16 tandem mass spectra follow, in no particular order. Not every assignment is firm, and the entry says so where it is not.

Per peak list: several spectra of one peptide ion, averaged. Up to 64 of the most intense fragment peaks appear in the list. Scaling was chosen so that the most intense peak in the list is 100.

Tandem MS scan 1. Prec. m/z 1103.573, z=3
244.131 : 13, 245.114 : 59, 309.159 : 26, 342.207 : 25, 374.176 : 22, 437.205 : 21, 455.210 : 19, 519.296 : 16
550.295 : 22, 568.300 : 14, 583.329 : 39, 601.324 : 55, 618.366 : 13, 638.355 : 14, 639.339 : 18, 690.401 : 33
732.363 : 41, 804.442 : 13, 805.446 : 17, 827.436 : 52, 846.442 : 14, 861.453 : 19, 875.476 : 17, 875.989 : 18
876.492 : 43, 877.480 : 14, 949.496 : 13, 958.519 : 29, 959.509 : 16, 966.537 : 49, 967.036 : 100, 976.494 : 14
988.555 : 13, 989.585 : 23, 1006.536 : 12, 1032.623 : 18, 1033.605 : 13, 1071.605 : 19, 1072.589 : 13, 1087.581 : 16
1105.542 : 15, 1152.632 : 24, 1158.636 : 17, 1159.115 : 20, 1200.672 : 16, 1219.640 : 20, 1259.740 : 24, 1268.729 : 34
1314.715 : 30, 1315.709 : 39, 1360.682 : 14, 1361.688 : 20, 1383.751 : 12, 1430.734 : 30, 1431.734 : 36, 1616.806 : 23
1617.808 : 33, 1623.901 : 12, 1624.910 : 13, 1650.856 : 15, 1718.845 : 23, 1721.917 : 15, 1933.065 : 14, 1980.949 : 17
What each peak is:
y4-NH3++	244.13
internal PPN	309.16
internal PPNPL	519.30
y5-H2O	583.33
y5	601.32
internal PPNPLV	618.37
y6	732.36
y14-NH3++	804.44
y7-H2O	827.44
y15-NH3++	861.45
y8	958.52
y8 M+1	959.51
y17++	967.04
y9	1071.61
b10-H2O	1087.58
b10	1105.54
b11-H2O	1158.64
y21++	1159.12
y10	1200.67
y11	1315.71
y14	1624.91
y15-NH3	1721.92
y17	1933.07
Match: FIGM[Oxidation]TEPSIIAAEPPNPLVN[Deamidated]ELIIMPDIEK
Est. probability: 0.70
Alternatives: FIGM[Oxidation]TEPSIIAAEPPN[Deamidated]PLVNELIIMPDIEK - 0.20
The fragments leave the site open.
From protein: Pyrimidine/purine nucleotide 5'-monophosphate nucleosidase (ppnN, P0ADR8); Position in protein: 211-240

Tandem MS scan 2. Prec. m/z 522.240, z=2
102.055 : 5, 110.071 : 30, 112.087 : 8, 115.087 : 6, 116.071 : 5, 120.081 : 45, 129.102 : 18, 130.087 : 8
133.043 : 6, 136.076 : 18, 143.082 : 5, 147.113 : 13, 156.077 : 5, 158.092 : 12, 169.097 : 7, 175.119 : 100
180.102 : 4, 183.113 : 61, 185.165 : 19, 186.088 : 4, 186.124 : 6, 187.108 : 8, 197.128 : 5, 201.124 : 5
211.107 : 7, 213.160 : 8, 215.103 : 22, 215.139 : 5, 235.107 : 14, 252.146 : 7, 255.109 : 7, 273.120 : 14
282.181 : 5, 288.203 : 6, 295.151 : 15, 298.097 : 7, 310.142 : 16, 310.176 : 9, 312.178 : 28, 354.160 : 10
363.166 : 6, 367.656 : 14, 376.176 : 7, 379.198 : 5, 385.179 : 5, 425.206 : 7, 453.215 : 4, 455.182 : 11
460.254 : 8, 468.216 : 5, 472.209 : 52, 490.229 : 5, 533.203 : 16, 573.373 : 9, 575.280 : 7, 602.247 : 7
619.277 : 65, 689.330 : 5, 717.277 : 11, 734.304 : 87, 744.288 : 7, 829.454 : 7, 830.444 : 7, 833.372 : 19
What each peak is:
immonium H	110.07
immonium R-NH3	112.09
immonium F	120.08
immonium C(cam)	133.04
y1-NH3	158.09
y1	175.12
a2	183.11
internal VD-CO	187.11
b2	211.11
internal VD	215.10
a3	282.18
y2-NH3	295.15
internal C[Carbamidomethyl]H	298.10
y4++	310.14
b3	310.18
y2	312.18
y5++	367.66
b4	425.21
y3-NH3	455.18
y3	472.21
y4-NH3	602.25
y4	619.28
y5-NH3	717.28
y5	734.30
y6	833.37
Match: E[Glu->pyro-Glu]VVDFC[Carbamidomethyl]HR
Est. probability: 0.99
Alternatives: none
From protein: D-tagatose-1,6-bisphosphate aldolase subunit GatY (gatY, P0C8J6); Position in protein: 119-126

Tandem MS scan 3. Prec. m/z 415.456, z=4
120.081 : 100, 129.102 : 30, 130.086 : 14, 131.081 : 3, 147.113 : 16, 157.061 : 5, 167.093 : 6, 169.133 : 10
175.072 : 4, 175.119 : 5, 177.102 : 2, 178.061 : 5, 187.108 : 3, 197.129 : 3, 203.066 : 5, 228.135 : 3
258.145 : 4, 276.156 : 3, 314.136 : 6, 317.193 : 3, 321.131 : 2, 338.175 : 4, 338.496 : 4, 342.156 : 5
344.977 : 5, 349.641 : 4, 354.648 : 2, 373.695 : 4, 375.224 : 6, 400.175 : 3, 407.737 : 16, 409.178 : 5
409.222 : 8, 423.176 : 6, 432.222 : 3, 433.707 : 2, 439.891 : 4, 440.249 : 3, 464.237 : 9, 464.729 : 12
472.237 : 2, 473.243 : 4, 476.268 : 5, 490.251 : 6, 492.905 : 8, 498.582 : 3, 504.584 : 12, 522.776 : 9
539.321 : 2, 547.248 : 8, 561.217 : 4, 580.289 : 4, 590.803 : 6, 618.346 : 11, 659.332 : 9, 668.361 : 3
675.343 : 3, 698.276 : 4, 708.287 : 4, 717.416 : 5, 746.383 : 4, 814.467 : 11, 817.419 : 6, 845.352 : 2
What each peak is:
immonium F	120.08
y1-H2O	129.10
y1-NH3	130.09
y1	147.11
internal PV-CO	169.13
a2	177.10
internal PV	197.13
y2-H2O	258.15
y2	276.16
b3	342.16
b7++	354.65
y3	375.22
y7++	407.74
b8++	423.18
y12+++	439.89
internal PVKD	440.25
y4-H2O	472.24
y8++	476.27
y4	490.25
y14+++	504.58
internal PVKDV	539.32
y11++	590.80
y5	618.35
y12++	659.33
internal PVKDVE	668.36
b7	708.29
y6	717.42
y7	814.47
b8	845.35
Match: FGHHGGN[Deamidated]HPVKDVEK
Est. probability: 0.99
Alternatives: none
From protein: Carbamoyl phosphate synthase small chain (carA, P0A6F1); Position in protein: 288-302

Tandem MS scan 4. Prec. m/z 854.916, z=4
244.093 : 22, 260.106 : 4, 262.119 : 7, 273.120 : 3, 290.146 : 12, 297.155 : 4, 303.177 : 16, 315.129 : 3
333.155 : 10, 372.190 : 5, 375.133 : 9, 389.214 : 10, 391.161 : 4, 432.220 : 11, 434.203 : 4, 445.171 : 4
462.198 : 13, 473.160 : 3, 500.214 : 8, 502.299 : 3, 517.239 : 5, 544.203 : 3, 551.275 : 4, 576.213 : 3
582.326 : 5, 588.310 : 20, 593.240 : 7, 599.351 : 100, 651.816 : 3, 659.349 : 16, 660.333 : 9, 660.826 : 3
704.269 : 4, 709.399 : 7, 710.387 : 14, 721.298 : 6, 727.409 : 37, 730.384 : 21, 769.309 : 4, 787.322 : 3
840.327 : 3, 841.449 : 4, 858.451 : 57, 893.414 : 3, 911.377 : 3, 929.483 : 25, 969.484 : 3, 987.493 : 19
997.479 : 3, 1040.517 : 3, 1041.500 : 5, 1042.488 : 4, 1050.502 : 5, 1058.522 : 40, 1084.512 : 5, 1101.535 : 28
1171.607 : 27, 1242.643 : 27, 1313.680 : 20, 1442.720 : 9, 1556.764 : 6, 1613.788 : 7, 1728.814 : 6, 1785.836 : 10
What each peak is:
internal AGN[Deamidated]	244.09
y2	303.18
internal GEQ	315.13
y3	432.22
y5	588.31
y6	659.35
y7	730.38
y8	858.45
y9	929.48
y10-H2O	1040.52
y10-NH3	1041.50
y22-NH3++	1042.49
y10	1058.52
y11	1171.61
y12	1242.64
y13	1313.68
y14	1442.72
b18-NH3	1785.84
Match: FGRLAGEQATERAATAGN[Deamidated]GN[Deamidated]EAAIEAQAAGVEQR
Est. probability: 0.45
Alternatives: FGRLAGEQATER[Deamidated]AATAGN[Deamidated]GNEAAIEAQAAGVEQR - 0.20; FGR[Deamidated]LAGEQATERAATAGN[Deamidated]GNEAAIEAQAAGVEQR - 0.15; FGRLAGEQ[Deamidated]ATERAATAGN[Deamidated]GNEAAIEAQAAGVEQR - 0.10
The fragments leave the site open.
From protein: Fumarate reductase flavoprotein subunit (frdA, P00363); Position in protein: 403-436

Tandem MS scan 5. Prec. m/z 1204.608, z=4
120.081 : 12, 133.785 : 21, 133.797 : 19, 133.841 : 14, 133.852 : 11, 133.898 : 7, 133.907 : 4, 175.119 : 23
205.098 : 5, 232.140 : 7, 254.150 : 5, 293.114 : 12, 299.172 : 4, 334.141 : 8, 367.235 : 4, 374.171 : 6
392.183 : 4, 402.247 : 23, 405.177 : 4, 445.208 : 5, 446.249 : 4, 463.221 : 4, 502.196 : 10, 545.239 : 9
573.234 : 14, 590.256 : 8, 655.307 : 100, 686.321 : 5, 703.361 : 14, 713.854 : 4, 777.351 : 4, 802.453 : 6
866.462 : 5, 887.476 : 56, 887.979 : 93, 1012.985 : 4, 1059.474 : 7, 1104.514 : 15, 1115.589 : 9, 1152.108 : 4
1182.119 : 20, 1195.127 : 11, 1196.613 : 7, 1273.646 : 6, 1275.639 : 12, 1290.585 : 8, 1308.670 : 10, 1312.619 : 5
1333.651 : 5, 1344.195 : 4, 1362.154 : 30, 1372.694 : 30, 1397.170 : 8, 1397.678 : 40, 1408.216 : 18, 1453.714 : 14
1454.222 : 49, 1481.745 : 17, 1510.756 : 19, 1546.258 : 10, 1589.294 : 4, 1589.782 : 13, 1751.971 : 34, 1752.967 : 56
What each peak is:
immonium F	120.08
y1	175.12
b2	293.11
b3-H2O	374.17
b3	392.18
b4-H2O	445.21
b4	463.22
b7	777.35
y10	1115.59
y24++	1308.67
y25++	1344.20
y26++	1372.69
y27++	1408.22
y28++	1481.75
y30++	1589.29
y30++ M+1	1589.78
Match: EYVAAQDPAN[Deamidated]PGVLVLSQFAGAANELTSALIVNPYDRDEVAAALDR
Est. probability: 0.70
Alternatives: EYVAAQDPANPGVLVLSQFAGAANELTSALIVN[Deamidated]PYDRDEVAAALDR - 0.10
The fragments leave the site open.
From protein: Trehalose-6-phosphate synthase (otsA, P31677); Position in protein: 370-415

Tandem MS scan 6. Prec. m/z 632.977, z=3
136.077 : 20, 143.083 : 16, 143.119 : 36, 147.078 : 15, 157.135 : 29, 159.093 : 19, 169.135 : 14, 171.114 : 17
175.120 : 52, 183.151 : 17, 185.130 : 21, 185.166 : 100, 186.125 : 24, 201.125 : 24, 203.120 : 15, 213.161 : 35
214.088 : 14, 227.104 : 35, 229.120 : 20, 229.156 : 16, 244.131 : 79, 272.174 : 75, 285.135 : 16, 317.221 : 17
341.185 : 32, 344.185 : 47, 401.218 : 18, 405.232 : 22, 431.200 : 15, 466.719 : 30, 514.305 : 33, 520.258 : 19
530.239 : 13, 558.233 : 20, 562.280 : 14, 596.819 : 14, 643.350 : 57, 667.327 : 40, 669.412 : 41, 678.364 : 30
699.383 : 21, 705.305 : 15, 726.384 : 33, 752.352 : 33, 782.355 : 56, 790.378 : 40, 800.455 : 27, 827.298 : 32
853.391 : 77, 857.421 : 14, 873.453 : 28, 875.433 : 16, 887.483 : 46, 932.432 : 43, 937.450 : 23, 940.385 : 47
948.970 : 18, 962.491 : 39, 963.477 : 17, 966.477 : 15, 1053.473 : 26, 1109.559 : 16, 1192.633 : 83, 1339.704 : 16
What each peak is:
y1	175.12
a5	530.24
b5	558.23
y11++	596.82
y6	669.41
b6	705.31
y7	800.46
b16-NH3++	853.39
y16++	875.43
y8	887.48
precursor++	948.97
y11	1192.63
y12	1339.70
Match: FSDAHFPAHSMGPQVIR
Est. probability: 0.90
Alternatives: none
From protein: L-fucose mutarotase (fucU, P0AEN8); Position in protein: 28-44

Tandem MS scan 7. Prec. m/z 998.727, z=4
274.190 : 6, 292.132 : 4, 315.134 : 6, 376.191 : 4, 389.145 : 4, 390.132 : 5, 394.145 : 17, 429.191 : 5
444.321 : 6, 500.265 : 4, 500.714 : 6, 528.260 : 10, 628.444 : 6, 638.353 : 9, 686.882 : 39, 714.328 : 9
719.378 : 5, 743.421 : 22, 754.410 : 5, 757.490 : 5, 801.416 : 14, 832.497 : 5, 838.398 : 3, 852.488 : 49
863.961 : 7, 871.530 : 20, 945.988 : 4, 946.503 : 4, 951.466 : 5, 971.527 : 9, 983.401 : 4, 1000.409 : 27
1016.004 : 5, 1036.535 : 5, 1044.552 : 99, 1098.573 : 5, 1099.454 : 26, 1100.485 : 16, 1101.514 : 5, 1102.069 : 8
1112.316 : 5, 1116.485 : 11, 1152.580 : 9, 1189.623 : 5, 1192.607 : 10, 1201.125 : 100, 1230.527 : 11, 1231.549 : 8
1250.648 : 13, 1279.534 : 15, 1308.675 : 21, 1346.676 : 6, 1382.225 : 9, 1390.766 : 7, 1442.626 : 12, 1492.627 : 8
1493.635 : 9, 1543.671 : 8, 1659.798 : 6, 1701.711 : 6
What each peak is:
internal MFD	394.15
b4	429.19
a5	500.27
b10++	500.71
b5	528.26
b7	714.33
y7	743.42
y16++	863.96
y9	971.53
b10-NH3	983.40
b10	1000.41
y28+++	1036.54
y19++	1044.55
y20++	1102.07
y21++	1152.58
y22-NH3++	1192.61
y22++	1201.13
b12	1230.53
b12 M+1	1231.55
y23++	1250.65
b14	1492.63
b14 M+1	1493.64
Match: GHAYVADNGDVMFDVPTDPTYGVLSRQDLDQLQAGAR
Est. probability: 0.90
Alternatives: none
From protein: Cysteine--tRNA ligase (cysS, P21888); Position in protein: 132-168

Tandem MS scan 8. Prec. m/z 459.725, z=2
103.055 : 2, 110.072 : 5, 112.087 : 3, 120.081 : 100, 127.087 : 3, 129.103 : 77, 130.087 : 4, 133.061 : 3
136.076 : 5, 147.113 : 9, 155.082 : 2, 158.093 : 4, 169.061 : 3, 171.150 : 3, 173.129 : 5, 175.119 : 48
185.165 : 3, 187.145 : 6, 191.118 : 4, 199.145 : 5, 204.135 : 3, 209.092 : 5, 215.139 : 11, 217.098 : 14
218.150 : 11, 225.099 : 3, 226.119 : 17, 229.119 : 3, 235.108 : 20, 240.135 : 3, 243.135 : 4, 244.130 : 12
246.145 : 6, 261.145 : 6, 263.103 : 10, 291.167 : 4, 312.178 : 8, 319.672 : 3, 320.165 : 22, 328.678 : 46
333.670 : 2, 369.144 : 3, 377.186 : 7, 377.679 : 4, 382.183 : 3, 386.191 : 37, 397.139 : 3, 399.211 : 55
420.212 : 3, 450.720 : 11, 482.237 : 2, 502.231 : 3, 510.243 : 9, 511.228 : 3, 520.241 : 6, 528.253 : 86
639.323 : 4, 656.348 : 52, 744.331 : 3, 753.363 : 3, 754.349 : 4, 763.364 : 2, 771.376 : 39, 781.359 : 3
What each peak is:
immonium H	110.07
immonium R-NH3	112.09
immonium F	120.08
y1-NH3	158.09
y1	175.12
internal SH	225.10
a2	235.11
internal DK	244.13
b2	263.10
y2	312.18
y5-H2O++	319.67
y5-NH3++	320.17
y5++	328.68
y6-H2O++	377.19
y6-NH3++	377.68
y3-NH3	382.18
y6++	386.19
y3	399.21
precursor-H2O++	450.72
internal KESH	482.24
b4-H2O	502.23
y4-H2O	510.24
y4-NH3	511.23
b4	520.24
y4	528.25
y5-NH3	639.32
y5	656.35
b6	744.33
y6-H2O	753.36
y6-NH3	754.35
y6	771.38
Match: FDKESHR
Est. probability: 0.99
Alternatives: none
From protein: Dihydrolipoyl dehydrogenase (lpdA, P0A9P0); Position in protein: 401-407

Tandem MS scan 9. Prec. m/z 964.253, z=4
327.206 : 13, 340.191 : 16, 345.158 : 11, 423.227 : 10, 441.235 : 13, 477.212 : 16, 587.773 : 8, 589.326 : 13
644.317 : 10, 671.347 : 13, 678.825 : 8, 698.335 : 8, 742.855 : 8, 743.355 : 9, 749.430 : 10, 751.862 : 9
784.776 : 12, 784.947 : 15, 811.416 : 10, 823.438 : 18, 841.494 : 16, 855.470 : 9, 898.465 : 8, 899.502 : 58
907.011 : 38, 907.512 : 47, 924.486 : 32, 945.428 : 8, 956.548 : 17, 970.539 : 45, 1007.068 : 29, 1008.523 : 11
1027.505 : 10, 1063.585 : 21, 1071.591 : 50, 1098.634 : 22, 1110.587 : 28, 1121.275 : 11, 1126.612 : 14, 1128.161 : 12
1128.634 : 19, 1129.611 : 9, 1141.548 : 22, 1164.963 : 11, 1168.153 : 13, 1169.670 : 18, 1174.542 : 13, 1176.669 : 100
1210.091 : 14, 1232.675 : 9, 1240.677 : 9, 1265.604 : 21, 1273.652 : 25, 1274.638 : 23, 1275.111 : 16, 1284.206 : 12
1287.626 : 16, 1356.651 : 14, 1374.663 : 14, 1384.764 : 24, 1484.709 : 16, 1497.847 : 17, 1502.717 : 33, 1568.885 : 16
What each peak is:
internal PIE	340.19
b3-H2O	345.16
internal PIET	441.24
b4	477.21
b10++	587.77
b11++	644.32
internal PIETVM	671.35
b12-H2O++	678.83
internal PAYHTQ	698.34
b13-H2O++	742.86
b13-NH3++	743.36
y14++	749.43
b13++	751.86
y22+++	784.78
y15++	784.95
y16++	841.49
y8	899.50
y17++	907.01
y17++ M+1	907.51
b8	945.43
y18++	956.55
y9	970.54
y19++	1007.07
y20++	1071.59
y10	1098.63
y31+++	1126.61
y22-NH3++	1168.15
y11	1169.67
b10	1174.54
y22++	1176.67
y23++	1240.68
y24++	1284.21
b11	1287.63
b12-H2O	1356.65
b12	1374.66
y13	1384.76
b13-H2O	1484.71
y14	1497.85
b13	1502.72
y15	1568.89
Match: FSQNPAYHTQLSQPIETVMLALNTAKAPTNELAVR
Est. probability: 0.99
Alternatives: none
From protein: Nickel-binding periplasmic protein (nikA, P33590); Position in protein: 254-288

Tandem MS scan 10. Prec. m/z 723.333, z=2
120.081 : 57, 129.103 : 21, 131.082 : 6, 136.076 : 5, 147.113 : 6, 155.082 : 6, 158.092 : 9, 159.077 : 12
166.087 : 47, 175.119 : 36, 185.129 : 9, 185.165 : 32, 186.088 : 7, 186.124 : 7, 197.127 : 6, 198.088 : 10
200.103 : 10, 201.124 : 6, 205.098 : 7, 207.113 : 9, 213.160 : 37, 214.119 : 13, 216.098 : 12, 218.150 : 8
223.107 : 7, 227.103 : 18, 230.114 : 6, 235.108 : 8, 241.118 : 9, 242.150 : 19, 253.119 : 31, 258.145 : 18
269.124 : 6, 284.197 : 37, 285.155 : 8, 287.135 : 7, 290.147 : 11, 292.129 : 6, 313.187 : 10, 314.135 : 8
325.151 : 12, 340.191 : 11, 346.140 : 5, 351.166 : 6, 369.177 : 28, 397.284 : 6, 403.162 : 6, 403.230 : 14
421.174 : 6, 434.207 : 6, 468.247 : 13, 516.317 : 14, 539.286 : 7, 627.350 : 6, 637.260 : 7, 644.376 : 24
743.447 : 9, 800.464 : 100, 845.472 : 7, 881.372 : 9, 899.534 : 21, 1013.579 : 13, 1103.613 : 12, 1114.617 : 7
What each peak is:
immonium F	120.08
y1	166.09
b2	205.10
y2-H2O	235.11
y2	253.12
internal QAS-H2O	269.12
internal QAS	287.14
b3	292.13
internal LQA	313.19
internal SPE	314.14
internal PEL	340.19
b4-H2O	403.16
b4	421.17
y4-H2O	434.21
internal PELQ	468.25
internal PELQA	539.29
b6-H2O	637.26
b8	881.37
Match: FGSEFSPELQASF
Est. probability: 0.99
Alternatives: none

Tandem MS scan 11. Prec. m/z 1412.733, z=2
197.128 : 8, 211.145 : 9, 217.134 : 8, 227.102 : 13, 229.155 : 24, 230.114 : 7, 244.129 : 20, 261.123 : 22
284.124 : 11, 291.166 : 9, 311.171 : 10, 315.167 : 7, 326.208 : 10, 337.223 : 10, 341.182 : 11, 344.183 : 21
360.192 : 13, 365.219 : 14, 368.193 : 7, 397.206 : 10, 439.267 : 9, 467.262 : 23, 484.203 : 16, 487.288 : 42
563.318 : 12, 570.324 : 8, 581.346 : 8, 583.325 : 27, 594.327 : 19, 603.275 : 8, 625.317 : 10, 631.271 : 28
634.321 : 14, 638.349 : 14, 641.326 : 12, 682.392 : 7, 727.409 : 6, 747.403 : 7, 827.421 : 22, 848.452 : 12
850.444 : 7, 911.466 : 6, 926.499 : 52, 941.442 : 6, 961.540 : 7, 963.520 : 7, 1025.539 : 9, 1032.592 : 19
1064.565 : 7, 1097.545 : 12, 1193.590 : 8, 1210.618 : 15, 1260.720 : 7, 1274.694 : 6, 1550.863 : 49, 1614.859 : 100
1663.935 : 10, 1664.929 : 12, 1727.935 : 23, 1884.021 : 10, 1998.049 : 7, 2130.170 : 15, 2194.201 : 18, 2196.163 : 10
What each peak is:
internal PV	197.13
internal IP	211.15
internal EP	227.10
internal VGS	244.13
internal LM[Oxidation]	261.12
b3	284.12
y3	291.17
internal PVN	311.17
internal PVGS	341.18
internal PVNG	368.19
internal PVNGV	467.26
b5	484.20
y5	487.29
y6-CH4SO	570.32
a6	603.28
b6	631.27
y6	634.32
internal PAEFPV	641.33
y7	747.40
y8	848.45
b9	941.44
y9	961.54
y10	1032.59
b11	1097.55
b12-NH3	1193.59
b12	1210.62
y12	1274.69
y15-CH4SO	1550.86
y15	1614.86
y16-CH4SO	1663.94
y16-CH4SO M+1	1664.93
y16	1727.94
y18	1884.02
y19	1998.05
y21-CH4SO	2130.17
y21	2194.20
Match: GEPAEFPVNGVIPGWIEALTLM[Oxidation]PVGSK
Est. probability: 0.99
Alternatives: none
From protein: FKBP-type 22 kDa peptidyl-prolyl cis-trans isomerase (fklB, P0A9L3); Position in protein: 144-170

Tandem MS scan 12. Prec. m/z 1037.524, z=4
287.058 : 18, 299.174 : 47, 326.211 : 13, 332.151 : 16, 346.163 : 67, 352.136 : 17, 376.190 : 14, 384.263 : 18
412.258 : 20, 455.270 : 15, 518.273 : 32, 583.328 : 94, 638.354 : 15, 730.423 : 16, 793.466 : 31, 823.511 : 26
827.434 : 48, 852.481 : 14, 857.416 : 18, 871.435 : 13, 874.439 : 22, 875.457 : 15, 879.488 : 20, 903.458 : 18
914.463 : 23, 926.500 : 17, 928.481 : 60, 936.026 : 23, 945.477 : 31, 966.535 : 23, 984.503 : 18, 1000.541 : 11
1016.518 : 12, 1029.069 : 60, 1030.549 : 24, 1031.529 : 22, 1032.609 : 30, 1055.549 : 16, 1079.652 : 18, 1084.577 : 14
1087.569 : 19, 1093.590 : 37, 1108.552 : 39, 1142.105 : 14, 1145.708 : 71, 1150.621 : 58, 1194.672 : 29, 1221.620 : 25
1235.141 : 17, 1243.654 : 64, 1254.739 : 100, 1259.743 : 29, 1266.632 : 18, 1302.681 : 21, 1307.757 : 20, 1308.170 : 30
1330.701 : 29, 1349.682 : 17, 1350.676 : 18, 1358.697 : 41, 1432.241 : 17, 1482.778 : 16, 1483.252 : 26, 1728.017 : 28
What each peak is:
b4	299.17
internal DIF	376.19
a5	384.26
b5	412.26
y14-NH3++	827.43
b9	871.44
y15++	879.49
y16++	936.03
y8	966.54
b10	984.50
y17++	1000.54
y18++	1029.07
y26+++	1031.53
b11	1055.55
y9	1079.65
y19-H2O++	1084.58
y19++	1093.59
y20-NH3++	1142.11
y20++	1150.62
y10	1194.67
y21-NH3++	1235.14
y21++	1243.65
b13-H2O	1266.63
y11	1307.76
y22++	1308.17
y23-H2O++	1349.68
y23++	1358.70
y24++	1432.24
y25++	1482.78
Match: GGLALSNEELAQTFTEWNEGELSSYLIDITKDIFSKK
Est. probability: 0.99
Alternatives: none

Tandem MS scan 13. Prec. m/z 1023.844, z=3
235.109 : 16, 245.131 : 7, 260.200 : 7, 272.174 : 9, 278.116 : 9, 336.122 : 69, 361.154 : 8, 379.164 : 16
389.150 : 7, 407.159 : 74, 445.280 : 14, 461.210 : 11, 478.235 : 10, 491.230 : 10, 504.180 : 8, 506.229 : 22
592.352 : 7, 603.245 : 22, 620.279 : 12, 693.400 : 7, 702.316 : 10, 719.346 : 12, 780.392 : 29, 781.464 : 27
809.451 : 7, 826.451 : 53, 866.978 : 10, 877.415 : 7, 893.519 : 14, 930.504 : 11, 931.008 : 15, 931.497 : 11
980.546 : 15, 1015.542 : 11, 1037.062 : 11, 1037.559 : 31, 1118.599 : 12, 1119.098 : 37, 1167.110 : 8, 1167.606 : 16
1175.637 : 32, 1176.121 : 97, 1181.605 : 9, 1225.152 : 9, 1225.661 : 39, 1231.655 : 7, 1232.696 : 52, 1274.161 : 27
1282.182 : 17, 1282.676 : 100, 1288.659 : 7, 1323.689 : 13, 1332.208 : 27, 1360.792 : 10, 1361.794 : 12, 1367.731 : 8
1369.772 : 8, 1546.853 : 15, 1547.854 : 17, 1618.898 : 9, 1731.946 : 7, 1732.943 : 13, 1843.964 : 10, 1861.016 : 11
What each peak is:
internal YA	235.11
y2	260.20
internal NY	278.12
b3	336.12
a4	379.16
b4-H2O	389.15
b4	407.16
y4	445.28
a5	478.24
internal NVNY	491.23
b5	506.23
y5	592.35
b6-NH3	603.25
b6	620.28
y6	693.40
b7-NH3	702.32
b7	719.35
y15++	809.45
y16++	866.98
y8	893.52
y17++	931.01
y17++ M+1	931.50
y18++	980.55
y19++	1037.56
y10-NH3	1118.60
y20++	1119.10
y21-H2O++	1167.11
y21-NH3++	1167.61
y21++	1176.12
y22++	1225.66
y11	1232.70
y23-NH3++	1274.16
y23++	1282.68
y24-NH3++	1323.69
y24++	1332.21
y12	1360.79
y12 M+1	1361.79
y25++	1367.73
y14	1546.85
y14 M+1	1547.85
y16	1732.94
y17-NH3	1843.96
y17	1861.02
Match: GDYAVNVNYNVQN[Deamidated]AGEKPLEISTFGQLK
Est. probability: 0.95
Alternatives: none

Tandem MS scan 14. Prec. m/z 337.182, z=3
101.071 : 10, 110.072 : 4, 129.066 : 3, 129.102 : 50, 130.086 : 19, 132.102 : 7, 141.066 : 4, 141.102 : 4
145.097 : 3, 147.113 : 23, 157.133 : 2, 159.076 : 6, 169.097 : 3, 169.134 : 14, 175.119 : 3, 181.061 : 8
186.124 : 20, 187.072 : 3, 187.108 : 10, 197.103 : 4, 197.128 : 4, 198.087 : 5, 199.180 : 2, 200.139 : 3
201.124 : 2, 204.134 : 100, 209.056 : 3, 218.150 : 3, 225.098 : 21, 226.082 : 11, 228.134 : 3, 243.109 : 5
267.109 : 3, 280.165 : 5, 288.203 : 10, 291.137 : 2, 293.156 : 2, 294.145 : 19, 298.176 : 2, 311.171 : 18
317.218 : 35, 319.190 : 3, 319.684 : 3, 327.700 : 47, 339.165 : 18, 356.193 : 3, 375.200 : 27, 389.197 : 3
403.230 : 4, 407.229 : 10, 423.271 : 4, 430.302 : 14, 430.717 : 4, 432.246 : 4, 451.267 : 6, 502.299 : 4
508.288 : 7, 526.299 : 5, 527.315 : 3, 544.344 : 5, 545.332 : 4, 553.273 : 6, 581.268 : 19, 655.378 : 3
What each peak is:
immonium H	110.07
y1	132.10
a2	159.08
b2	187.07
b5++	291.14
b7++	389.20
y7-H2O++	403.23
b8-H2O++	430.72
a5	553.27
b5	581.27
Match: GEKEHPVTL
Est. probability: 0.90
Alternatives: none
From protein: NAD-dependent dihydropyrimidine dehydrogenase subunit PreA (preA, P25889); Position in protein: 403-411

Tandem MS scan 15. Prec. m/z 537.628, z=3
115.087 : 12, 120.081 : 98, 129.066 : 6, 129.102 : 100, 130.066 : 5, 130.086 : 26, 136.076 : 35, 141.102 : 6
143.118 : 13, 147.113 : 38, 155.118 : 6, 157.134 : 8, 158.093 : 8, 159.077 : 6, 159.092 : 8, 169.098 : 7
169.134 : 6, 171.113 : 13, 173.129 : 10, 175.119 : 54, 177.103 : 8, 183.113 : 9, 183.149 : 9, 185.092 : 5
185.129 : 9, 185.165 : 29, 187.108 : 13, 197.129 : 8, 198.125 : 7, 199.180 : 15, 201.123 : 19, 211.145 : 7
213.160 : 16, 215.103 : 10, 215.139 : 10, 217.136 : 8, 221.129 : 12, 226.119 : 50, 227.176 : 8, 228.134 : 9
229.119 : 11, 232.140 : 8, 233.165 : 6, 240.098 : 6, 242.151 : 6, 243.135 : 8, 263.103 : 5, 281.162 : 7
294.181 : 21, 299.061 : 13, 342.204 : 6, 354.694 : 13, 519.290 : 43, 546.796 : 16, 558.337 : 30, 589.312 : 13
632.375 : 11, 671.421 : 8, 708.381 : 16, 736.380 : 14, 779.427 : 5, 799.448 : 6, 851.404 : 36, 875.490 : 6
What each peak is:
immonium F	120.08
y1-H2O	129.10
y1-NH3	130.09
y1	147.11
a2	177.10
y2	294.18
y4	519.29
b9++	546.80
b5	589.31
y5	632.38
a6	708.38
b6	736.38
b7	851.40
y7	875.49
Match: GFRDLFDKLPQFK
Est. probability: 0.99
Alternatives: none
From protein: 3-octaprenyl-4-hydroxybenzoate carboxy-lyase (ubiD, P0AAB4); Position in protein: 103-115

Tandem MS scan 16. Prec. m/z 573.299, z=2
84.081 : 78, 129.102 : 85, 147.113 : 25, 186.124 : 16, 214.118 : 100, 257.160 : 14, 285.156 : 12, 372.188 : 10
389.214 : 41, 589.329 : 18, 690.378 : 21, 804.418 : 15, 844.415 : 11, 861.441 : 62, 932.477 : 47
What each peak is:
immonium K-NH3	84.08
y1-H2O	129.10
y1	147.11
a3	186.12
b3	214.12
y2-H2O	257.16
b4	285.16
y3-NH3	372.19
y3	389.21
y5	589.33
y6	690.38
y7	804.42
y8-NH3	844.42
y8	861.44
y9	932.48
Match: GGVAGNTTVNQK
Est. probability: 0.99
Alternatives: none
From protein: Antigen 43 (flu, P39180); Position in protein: 281-292

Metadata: Sample origin: Escherichia coli. The peptide ions were fragmented by HCD.